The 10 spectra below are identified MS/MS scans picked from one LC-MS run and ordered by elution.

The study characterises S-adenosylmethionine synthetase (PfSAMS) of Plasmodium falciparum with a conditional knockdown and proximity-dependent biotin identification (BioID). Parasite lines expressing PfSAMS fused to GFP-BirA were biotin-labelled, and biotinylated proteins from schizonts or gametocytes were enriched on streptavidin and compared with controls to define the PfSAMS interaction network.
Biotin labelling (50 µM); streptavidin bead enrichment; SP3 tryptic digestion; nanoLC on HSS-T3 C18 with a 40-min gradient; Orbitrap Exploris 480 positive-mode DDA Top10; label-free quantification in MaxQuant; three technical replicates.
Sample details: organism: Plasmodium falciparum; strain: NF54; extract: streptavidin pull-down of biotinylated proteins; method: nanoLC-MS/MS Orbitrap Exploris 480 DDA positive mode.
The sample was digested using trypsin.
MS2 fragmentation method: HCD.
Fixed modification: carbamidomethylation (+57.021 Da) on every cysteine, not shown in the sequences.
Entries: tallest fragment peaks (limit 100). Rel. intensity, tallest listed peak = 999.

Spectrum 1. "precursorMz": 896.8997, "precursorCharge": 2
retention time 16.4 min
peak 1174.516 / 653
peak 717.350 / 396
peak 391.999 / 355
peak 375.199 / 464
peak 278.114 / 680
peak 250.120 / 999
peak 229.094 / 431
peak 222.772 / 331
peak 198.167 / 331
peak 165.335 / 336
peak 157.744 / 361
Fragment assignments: 229.094 int. NN; 250.120 a2; 278.114 b2; 375.199 y3; 717.350 y6; 1174.516 y10
ID: NYNNIDNNNDNINNK
Match confidence: probable, 90%
Formula: C71H109N25O30
Matched intensity: 68%
Order not shown by the fragments: N1-Y2, N3-I5, D6-N9, D10-I12, N13-K15

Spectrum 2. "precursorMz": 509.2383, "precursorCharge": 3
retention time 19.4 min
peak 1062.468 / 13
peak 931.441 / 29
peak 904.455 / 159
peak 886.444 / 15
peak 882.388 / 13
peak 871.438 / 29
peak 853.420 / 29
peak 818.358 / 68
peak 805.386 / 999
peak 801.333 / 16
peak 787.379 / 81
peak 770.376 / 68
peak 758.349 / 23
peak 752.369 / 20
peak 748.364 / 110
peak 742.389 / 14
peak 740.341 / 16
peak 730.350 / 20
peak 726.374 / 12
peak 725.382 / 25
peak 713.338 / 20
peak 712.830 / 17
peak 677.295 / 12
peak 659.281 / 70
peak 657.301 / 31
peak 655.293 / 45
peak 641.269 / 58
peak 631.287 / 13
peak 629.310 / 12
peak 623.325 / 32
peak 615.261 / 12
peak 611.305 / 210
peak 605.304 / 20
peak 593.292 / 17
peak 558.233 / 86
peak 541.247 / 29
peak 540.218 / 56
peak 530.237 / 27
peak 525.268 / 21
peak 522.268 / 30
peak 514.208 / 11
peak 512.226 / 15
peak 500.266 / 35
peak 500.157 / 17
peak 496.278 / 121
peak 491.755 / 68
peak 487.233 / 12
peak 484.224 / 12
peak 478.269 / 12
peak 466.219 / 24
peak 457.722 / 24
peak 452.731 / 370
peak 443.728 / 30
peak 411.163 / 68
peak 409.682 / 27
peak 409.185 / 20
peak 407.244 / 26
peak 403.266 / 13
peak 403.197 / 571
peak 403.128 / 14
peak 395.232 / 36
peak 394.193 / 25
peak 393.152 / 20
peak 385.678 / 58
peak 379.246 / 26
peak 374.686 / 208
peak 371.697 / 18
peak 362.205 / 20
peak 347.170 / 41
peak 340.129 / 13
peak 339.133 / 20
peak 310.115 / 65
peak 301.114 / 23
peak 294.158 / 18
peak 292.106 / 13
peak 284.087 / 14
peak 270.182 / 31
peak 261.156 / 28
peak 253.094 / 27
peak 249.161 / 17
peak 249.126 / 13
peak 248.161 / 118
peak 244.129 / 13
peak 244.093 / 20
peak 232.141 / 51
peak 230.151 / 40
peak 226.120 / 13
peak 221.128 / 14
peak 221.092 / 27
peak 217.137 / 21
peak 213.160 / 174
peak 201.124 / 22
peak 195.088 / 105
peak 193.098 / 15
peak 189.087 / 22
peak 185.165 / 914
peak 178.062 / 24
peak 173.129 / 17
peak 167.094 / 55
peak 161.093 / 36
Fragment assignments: 161.093 a2; 189.087 b2; 244.129 y2-NH3; 261.156 y2; 362.205 y3; 525.268 y4; 712.830 y12++; 713.338 y12++ M+1; 725.382 y6
ID: TSCSHDISLYTNK
Match confidence: probable, 90%
Formula: C63H100N18O24S
Matched intensity: 3%
Order not shown by the fragments: C3-I7, S8-L9, N12-K13

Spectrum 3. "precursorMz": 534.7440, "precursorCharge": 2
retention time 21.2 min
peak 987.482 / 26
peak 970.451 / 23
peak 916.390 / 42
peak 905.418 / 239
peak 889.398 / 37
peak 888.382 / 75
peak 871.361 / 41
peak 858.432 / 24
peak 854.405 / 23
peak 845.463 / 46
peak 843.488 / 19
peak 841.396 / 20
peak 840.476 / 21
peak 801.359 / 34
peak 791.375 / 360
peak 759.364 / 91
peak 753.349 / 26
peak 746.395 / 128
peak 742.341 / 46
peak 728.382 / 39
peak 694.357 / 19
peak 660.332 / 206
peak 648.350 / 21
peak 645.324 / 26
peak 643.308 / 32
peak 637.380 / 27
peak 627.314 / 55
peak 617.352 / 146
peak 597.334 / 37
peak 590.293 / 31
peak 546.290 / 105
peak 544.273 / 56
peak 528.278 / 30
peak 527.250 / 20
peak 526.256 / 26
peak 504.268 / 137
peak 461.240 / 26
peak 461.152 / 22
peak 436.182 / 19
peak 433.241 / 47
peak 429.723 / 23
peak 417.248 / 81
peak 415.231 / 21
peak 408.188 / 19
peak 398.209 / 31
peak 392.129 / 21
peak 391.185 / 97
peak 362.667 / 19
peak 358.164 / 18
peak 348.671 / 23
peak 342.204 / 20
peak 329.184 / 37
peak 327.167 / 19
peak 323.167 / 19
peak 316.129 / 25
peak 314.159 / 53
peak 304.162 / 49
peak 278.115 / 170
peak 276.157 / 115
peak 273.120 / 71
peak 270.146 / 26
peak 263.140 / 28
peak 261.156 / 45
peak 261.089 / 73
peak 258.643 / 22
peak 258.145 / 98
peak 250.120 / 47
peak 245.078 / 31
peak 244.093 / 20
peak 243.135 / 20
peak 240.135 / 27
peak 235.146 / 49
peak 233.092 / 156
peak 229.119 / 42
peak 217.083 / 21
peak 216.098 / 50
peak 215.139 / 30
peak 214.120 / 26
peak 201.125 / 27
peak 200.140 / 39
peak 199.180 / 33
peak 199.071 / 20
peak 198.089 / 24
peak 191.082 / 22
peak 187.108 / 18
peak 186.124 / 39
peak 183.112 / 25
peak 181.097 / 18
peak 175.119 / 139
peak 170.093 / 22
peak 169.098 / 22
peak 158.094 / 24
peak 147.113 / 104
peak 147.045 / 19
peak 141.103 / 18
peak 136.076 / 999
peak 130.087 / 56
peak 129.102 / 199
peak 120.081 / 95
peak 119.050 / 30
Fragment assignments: 136.076 imm. Y; 158.094 y1-NH3; 175.119 y1; 215.139 int. EL-CO; 216.098 int. NE-CO; 243.135 int. EL; 244.093 int. NE; 250.120 a2; 261.089 b2-NH3; 278.115 b2; 304.162 y2; 392.129 b3-NH3; 417.248 y3; 528.278 y4-H2O; 546.290 y4; 643.308 y5-NH3; 660.332 y5; 791.375 y6; 905.418 y7
ID: YNMNELER
Match confidence: confident, 99%
Formula: C44H69N13O16S
Matched intensity: 44%
Order not shown by the fragments: none
Looks chimeric with: KAESQTNVEILDEK/3 at m/z 535.28, with 147.113 y1; 200.140 b2; 276.157 y2; 329.184 b3; 391.185 y3; 504.268 y4; 544.273 b5; 617.352 y5; 645.324 b6; 746.395 y6; 759.364 b7; 845.463 y7; 858.432 b8; 987.482 b9

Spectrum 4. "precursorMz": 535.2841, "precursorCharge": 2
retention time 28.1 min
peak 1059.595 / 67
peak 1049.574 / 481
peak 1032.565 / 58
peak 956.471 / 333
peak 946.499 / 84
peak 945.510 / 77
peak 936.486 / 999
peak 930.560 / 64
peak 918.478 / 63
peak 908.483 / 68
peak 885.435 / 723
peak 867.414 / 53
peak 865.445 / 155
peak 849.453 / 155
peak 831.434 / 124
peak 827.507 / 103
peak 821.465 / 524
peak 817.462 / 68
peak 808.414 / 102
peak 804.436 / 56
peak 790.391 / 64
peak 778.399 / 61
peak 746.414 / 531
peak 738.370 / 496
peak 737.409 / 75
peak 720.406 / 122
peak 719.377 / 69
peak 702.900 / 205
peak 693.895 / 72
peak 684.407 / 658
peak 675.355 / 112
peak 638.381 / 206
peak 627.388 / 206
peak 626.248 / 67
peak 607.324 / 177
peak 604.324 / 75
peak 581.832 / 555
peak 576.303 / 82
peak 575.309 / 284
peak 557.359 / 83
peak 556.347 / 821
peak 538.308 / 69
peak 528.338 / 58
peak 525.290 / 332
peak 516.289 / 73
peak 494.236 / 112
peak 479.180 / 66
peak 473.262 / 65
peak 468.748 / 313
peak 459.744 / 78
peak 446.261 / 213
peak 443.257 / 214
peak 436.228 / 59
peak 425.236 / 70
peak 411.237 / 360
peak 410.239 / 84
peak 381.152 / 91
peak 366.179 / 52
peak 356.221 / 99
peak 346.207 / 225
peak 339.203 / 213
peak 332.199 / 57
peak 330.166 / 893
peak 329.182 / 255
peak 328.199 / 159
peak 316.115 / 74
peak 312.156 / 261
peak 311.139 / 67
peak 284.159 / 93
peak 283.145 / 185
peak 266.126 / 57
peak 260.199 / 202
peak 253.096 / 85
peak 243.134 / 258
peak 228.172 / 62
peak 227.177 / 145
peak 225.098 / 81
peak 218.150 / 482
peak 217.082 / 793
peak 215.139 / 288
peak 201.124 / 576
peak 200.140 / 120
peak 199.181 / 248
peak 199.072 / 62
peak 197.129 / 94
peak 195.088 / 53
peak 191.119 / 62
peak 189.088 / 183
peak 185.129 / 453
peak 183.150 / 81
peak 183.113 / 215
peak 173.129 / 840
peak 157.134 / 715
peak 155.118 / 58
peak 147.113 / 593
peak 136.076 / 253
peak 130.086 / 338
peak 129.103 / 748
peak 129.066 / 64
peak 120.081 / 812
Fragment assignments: 120.081 imm. F; 129.103 y1-H2O; 130.086 y1-NH3; 136.076 imm. Y; 147.113 y1; 157.134 a2; 185.129 b2; 260.199 y2; 316.115 int. EGE; 332.199 b3; 446.261 y4; 479.180 int. YEGE; 575.309 y5; 738.370 y6; 867.414 y7-H2O; 885.435 y7; 956.471 y8
ID: LAFYEGEIK
Match confidence: confident, 99%
Formula: C51H76N10O15
Matched intensity: 28%
Order not shown by the fragments: G6-E7
Looks chimeric with: ISEILLDHGAPIQAK/3 at m/z 535.64, with 201.124 b2; 218.150 y2; 330.166 b3; 346.207 y3; 556.347 y5; 627.388 y6; 684.407 y7; 821.465 y8; 1049.574 y10

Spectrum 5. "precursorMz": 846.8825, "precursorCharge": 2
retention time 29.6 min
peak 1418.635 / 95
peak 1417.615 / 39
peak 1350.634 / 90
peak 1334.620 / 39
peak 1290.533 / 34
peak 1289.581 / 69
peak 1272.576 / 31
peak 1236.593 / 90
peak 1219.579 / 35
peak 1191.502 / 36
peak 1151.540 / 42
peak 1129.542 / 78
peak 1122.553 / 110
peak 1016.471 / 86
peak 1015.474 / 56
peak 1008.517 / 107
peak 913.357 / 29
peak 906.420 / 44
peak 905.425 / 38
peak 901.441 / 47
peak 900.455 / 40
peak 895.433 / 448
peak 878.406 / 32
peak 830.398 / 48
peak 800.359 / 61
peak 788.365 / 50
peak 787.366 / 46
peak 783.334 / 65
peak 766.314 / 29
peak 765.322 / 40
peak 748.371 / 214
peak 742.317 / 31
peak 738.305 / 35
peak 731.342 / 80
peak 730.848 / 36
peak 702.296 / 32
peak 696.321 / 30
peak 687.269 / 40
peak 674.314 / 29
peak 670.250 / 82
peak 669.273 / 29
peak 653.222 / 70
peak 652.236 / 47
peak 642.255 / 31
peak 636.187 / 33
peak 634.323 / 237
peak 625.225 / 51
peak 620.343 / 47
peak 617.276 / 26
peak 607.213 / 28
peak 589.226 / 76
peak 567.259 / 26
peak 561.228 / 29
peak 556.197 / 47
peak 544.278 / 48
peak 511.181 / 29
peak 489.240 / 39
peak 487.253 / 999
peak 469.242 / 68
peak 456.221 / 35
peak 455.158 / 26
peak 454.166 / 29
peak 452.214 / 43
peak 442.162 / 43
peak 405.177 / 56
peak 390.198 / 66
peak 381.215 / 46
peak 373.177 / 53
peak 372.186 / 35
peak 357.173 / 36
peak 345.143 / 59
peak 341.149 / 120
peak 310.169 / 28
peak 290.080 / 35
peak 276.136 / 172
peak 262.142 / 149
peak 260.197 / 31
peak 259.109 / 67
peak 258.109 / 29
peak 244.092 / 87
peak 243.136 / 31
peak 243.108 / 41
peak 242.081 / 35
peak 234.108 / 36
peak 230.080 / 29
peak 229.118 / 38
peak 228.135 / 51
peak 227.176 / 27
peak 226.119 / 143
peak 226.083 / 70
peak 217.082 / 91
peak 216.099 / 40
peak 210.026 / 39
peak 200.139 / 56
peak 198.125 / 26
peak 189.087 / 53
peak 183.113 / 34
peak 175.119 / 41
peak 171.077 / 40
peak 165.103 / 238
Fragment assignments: 259.109 b2-NH3; 276.136 b2; 381.215 y3; 405.177 b3; 544.278 y4; 787.366 y6; 878.406 a7; 900.455 y7; 906.420 b7; 1015.474 y8; 1417.615 y11
ID: FQECLDINEYAYK
Match confidence: probable, 90%
Formula: C76H109N17O25S
Matched intensity: 9%
Order not shown by the fragments: F1-Q2, C4-L5, N8-E9, A11-K13

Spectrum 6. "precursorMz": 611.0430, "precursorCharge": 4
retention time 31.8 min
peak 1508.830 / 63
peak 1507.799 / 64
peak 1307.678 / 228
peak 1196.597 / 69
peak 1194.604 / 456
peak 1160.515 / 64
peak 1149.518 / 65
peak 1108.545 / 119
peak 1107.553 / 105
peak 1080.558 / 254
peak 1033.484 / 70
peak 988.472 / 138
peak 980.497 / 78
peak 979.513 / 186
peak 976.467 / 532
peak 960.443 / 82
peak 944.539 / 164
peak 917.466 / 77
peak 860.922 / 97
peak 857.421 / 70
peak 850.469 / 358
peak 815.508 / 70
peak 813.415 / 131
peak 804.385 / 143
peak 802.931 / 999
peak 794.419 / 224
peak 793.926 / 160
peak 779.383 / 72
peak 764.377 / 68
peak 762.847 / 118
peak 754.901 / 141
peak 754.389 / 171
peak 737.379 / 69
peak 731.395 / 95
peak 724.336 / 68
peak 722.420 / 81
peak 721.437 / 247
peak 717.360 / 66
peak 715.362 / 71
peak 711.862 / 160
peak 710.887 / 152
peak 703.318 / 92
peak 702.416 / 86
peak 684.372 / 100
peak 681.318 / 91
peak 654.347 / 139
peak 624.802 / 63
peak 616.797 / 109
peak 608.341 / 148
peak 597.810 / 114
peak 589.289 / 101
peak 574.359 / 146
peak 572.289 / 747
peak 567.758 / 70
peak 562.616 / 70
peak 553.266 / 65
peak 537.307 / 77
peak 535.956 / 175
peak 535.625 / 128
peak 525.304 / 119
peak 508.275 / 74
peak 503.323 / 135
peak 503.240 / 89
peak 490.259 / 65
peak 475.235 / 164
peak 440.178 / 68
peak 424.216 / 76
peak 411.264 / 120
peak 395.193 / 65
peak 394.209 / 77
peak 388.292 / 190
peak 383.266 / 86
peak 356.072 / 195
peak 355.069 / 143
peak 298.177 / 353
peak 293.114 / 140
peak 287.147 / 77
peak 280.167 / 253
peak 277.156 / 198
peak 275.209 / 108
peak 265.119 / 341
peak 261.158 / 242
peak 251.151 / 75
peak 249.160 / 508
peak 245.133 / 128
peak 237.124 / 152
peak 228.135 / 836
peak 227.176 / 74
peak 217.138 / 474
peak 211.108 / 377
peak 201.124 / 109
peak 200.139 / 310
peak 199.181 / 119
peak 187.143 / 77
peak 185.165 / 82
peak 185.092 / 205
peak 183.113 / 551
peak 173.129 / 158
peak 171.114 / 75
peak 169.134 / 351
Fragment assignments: 200.139 y2-H2O; 201.124 y2-NH3; 265.119 a2; 293.114 b2; 475.235 y4; 572.289 y5; 703.318 y6; 762.847 b12++; 804.385 y7; 860.922 b14-H2O++; 917.466 y8; 1160.515 b9
ID: YEDTQHILCHLNITMPPCAK
Match confidence: probable, 90%
Formula: C105H165N29O32S3
Matched intensity: 14%
Order not shown by the fragments: Y1-E2, D3-C9, H10-N12, P17-K20

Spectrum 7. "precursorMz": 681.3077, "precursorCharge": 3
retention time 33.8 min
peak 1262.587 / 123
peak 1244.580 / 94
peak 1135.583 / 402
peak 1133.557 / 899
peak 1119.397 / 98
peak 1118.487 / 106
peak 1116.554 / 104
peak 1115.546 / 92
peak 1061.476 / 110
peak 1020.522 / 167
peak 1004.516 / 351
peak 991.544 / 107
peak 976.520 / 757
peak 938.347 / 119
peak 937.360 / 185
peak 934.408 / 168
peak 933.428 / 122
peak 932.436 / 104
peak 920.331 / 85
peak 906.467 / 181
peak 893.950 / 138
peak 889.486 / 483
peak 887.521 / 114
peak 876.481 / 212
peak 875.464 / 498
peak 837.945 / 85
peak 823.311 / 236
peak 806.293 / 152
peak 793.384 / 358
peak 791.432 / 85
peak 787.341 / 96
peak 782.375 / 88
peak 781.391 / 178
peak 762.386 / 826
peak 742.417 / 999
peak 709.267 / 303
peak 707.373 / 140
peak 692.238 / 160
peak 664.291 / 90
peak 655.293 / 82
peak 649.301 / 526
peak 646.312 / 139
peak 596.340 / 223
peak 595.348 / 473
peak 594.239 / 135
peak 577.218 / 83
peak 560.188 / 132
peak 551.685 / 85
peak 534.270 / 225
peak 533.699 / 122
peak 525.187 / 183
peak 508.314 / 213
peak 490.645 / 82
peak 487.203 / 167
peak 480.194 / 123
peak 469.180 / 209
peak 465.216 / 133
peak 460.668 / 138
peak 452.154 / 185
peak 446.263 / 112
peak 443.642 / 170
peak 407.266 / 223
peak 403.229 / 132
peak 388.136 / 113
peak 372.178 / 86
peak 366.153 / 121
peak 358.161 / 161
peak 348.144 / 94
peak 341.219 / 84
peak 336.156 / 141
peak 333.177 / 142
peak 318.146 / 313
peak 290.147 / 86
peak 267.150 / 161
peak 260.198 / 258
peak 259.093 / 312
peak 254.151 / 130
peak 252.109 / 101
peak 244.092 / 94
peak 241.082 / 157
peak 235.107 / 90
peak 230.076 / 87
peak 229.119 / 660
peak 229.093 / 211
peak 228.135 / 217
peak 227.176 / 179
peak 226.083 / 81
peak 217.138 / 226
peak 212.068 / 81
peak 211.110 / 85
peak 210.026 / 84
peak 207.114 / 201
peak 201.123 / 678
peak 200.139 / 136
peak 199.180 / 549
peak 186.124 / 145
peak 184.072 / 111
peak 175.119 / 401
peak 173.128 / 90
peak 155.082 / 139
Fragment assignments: 212.068 b2-NH3; 229.093 b2; 260.198 y2; 318.146 int. FST-H2O; 336.156 int. FST; 348.144 b3-H2O; 366.153 b3; 407.266 y3; 460.668 b8-NH3++; 469.180 b8++; 480.194 b4; 508.314 y4; 525.187 b9-NH3++; 533.699 b9++; 577.218 b10++; 594.239 b5; 595.348 y5; 692.238 b6-NH3; 709.267 b6; 742.417 y6; 823.311 b7; 889.486 y7; 920.331 b8-NH3; 937.360 b8; 976.520 y8
ID: NNHNNDNNESFFSTFIK
Match confidence: confident, 99%
Formula: C88H124N26O31
Matched intensity: 30%
Order not shown by the fragments: I16-K17
Looks chimeric with: YDSVHGQFPCEVTHADGFLLIGEK/4 at m/z 680.58, with 333.177 y3; 446.263 y4; 787.341 b7; 934.408 b8; 991.544 y9

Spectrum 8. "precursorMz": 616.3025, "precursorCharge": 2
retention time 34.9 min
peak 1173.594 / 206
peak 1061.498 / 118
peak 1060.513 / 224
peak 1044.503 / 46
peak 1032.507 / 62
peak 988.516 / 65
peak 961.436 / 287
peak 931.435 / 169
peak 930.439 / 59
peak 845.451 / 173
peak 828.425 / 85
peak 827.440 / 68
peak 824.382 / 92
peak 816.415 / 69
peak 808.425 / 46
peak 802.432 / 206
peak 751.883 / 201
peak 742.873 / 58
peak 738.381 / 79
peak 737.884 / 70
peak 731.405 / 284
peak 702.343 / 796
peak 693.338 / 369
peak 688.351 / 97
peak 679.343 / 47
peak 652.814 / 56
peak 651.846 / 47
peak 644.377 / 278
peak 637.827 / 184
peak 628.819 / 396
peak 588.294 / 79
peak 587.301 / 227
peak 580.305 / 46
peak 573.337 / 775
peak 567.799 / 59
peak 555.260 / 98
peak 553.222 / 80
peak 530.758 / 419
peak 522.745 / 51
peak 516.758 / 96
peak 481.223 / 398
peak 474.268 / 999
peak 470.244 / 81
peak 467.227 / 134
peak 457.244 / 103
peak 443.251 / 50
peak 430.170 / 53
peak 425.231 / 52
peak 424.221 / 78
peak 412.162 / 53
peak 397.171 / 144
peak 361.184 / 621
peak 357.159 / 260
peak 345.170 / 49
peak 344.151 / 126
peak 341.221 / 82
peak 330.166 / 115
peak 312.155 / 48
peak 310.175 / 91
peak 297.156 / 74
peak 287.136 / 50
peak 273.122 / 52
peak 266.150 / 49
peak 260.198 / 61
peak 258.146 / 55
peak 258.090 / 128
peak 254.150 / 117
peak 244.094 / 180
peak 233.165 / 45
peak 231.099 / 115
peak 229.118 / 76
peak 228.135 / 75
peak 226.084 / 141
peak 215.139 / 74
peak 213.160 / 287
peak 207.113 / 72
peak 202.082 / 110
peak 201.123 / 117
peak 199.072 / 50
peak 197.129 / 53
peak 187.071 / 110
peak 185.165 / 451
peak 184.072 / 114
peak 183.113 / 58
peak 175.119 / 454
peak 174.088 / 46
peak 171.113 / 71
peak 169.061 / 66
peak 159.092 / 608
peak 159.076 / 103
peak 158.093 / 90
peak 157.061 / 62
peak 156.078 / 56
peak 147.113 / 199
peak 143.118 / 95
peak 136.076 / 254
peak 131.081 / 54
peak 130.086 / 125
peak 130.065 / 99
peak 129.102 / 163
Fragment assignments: 129.102 y1-H2O; 130.086 y1-NH3; 147.113 y1; 159.092 imm. W; 226.084 b2-H2O; 244.094 b2; 260.198 y2; 412.162 b3-H2O; 430.170 b3; 802.432 y6; 988.516 y7
ID: ENWWPCVIK
Match confidence: probable, 90%
Formula: C58H82N14O14S
Matched intensity: 12%
Order not shown by the fragments: E1-N2, W4-V7
Looks chimeric with: VLETHEDHVITEVLNSAVIGER/4 at m/z 615.83, with 175.119 y1; 213.160 b2; 361.184 y3; 443.251 b4; 474.268 y4; 573.337 y5; 644.377 y6; 731.405 y7; 824.382 b7; 845.451 y8; 961.436 b8; 1060.513 b9; 1173.594 b10

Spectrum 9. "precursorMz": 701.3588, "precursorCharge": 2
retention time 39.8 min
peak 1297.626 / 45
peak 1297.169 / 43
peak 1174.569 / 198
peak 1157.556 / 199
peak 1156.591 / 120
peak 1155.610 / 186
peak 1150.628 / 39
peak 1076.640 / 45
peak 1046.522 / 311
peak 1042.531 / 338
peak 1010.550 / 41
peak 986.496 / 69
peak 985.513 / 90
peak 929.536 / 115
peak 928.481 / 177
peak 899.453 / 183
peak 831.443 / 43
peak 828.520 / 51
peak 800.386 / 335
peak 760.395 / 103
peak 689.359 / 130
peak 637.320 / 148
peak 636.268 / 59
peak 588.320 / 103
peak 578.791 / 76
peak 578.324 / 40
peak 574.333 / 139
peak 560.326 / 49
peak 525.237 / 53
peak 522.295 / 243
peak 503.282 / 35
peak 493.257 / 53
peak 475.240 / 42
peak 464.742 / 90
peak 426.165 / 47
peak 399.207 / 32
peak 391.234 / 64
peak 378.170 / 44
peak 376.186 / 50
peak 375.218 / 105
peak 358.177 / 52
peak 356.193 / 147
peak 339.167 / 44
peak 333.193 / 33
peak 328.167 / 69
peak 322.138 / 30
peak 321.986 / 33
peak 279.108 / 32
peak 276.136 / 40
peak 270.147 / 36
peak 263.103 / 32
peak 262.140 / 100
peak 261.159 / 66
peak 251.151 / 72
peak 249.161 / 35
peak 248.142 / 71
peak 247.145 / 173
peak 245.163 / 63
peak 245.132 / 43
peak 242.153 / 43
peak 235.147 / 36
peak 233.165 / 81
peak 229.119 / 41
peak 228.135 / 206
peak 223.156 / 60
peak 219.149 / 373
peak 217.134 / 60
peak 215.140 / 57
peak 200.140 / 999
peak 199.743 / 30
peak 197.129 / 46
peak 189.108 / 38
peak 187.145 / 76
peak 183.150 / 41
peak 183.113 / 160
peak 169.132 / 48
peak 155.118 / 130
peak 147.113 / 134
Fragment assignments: 147.113 y1; 200.140 a2; 219.149 int. FV-CO; 228.135 b2; 229.119 int. LD; 233.165 int. FL-CO; 242.153 int. IQ; 247.145 int. FV; 248.142 int. QF-CO; 261.159 int. FL; 262.140 y2; 263.103 int. DF; 276.136 int. QF; 339.167 b3-NH3; 356.193 b3; 376.186 int. DFL; 426.165 int. YDF; 522.295 y4; 525.237 int. FVYD; 578.791 y9-H2O++; 637.320 y5; 800.386 y6; 899.453 y7; 1046.522 y8; 1157.556 y9-NH3; 1174.569 y9
ID: NIQFVYDFLDK
Match confidence: confident, 99%
Formula: C67H96N14O19
Matched intensity: 54%
Order not shown by the fragments: N1-I2, F8-L9

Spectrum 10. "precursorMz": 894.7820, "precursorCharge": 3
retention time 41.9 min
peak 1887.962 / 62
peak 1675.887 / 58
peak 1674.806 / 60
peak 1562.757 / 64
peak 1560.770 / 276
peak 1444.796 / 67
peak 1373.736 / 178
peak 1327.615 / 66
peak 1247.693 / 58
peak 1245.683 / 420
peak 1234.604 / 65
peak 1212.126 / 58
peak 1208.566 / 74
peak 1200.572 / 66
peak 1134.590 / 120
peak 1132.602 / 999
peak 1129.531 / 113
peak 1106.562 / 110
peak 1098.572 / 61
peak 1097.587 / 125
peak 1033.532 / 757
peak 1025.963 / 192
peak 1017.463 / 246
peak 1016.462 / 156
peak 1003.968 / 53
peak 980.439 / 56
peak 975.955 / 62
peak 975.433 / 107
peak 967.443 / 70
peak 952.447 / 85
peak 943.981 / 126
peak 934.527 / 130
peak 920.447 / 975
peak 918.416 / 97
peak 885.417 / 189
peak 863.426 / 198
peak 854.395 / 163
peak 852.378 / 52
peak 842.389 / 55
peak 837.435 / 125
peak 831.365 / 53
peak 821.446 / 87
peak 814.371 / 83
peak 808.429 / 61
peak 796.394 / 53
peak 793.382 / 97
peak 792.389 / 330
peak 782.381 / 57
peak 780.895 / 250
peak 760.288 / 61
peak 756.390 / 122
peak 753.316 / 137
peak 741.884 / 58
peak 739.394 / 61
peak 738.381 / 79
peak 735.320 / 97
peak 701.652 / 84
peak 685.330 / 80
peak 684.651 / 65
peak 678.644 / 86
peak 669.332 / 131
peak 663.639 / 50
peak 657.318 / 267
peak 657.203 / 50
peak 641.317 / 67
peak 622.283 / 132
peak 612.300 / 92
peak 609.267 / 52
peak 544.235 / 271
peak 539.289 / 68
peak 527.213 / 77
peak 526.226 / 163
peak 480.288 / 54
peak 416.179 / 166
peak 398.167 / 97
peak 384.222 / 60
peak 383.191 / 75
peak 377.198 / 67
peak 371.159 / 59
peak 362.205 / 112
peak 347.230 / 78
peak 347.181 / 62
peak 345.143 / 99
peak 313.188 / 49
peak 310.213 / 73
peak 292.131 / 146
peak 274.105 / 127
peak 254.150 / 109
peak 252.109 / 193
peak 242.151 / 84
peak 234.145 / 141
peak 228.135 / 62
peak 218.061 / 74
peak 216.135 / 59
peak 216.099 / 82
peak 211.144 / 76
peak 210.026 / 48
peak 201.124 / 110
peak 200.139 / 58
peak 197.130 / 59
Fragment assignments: 200.139 a2; 228.135 b2; 480.288 b5-NH3; 685.330 y5; 814.371 y6; 885.417 y7; 934.527 b10-H2O; 980.439 y19++; 1016.462 y8; 1129.531 y9; 1200.572 y10
ID: LNGLVIIGGDGSNSNAALMAEYFAER
Match confidence: probable, 90%
Formula: C116H184N32O39S
Matched intensity: 8%
Order not shown by the fragments: L1-N2, G3-I7, G8-A16, Y22-R26
Looks chimeric with: TGDAAQIVIGAGINMAMR/2 at m/z 894.96, with 274.105 b3; 345.143 b4; 377.198 y3; 416.179 b5; 544.235 b6; 622.283 y5; 657.318 b7; 756.390 b8; 792.389 y7; 863.426 y8; 920.447 y9; 1033.532 y10; 1132.602 y11; 1245.683 y12; 1373.736 y13